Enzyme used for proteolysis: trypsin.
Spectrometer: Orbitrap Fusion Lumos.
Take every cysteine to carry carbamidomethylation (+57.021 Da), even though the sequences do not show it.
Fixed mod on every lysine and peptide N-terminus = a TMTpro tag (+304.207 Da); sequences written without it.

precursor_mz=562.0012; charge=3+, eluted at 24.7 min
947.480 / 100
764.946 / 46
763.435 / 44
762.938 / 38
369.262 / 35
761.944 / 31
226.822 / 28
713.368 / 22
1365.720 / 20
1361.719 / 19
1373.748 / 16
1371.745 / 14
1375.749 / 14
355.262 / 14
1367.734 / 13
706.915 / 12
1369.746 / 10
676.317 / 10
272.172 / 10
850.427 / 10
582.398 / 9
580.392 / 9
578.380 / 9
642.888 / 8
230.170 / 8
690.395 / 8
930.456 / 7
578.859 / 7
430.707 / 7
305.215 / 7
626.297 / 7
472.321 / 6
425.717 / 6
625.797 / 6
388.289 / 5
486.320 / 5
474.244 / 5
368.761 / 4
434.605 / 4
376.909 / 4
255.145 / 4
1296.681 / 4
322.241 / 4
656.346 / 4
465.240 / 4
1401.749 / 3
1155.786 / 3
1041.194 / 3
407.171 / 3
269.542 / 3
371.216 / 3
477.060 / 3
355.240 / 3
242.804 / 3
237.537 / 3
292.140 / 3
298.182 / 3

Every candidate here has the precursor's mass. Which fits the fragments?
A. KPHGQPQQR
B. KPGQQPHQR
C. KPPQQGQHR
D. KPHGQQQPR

Option D: KPHGQQQPR.

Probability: 99%
Matched peaks:
mz,ion
255.145,y2-17
272.172,y2
292.140,internal-PHG
305.215,whole tag
369.262,b1^2+
425.717,y7^2+
474.244,y8^2+
486.320,b3^2+
578.859,b5^2+
642.888,b6^2+
656.346,y5
676.317,internal-PHGQQQ
706.915,b7^2+
713.368,y6
850.427,y7
930.456,y8-17
947.480,y8